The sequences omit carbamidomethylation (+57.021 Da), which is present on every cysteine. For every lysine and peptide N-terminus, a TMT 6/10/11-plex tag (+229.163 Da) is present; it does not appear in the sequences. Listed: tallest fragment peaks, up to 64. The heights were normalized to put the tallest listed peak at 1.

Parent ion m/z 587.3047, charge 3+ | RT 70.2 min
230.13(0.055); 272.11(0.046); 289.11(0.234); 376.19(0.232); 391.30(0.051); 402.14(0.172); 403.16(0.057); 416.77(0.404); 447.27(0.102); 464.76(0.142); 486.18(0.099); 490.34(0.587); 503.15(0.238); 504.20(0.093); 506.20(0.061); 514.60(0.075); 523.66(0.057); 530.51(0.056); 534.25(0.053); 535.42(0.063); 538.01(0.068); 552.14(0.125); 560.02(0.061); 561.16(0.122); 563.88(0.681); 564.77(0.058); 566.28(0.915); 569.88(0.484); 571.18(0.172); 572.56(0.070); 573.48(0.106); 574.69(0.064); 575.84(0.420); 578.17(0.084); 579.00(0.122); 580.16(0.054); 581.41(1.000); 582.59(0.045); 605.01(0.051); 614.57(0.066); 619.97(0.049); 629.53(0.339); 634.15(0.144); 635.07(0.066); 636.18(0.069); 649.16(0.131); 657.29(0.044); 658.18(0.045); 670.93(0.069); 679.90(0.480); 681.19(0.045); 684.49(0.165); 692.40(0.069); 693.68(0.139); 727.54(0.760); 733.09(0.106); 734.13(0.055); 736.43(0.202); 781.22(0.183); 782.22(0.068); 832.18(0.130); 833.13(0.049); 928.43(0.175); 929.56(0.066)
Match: SGGSSQVFFMTLNR (confident)
Modified residues: only the fixed ones
Molecular formula: C74[13C]4H123N20[15N]O23S
Error: -0.2 ppm
Matched intensity: 59%
Bond coverage: 9 of 13
Measured neutral mass: 1758.892 Da
Peak labels: 402.14 y3, 503.15 y4, 634.15 y5, 781.22 y6, 928.43 y7, 464.76 y7++, 578.17 y9++, 693.68 y12++, 733.09 b6, 832.18 b7, 416.77 b7++, 490.34 b8++, 563.88 b9++, 629.53 b10++, 679.90 b11++, 736.43 b12++, 486.18 y4-NH3, 727.54 b12-H2O++, 289.11 y2 or a1, 581.41 parent-H2O+++, 504.20 y4 iso1, 635.07 y5 iso1, 734.13 b6 iso1, 782.22 y6 iso1, 833.13 b7 iso1, 929.56 y7 iso1

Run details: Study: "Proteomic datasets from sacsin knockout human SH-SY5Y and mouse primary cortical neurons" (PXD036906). The sample originates from Mus musculus. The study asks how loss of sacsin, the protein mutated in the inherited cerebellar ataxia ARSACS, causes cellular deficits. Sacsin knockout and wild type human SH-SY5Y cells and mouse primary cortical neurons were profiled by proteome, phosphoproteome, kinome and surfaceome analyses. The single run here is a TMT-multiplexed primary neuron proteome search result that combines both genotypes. Peptides were generated by digestion with trypsin. Note that fragmentation was by CID. The fragment scans are low resolution (about ±0.5 m/z).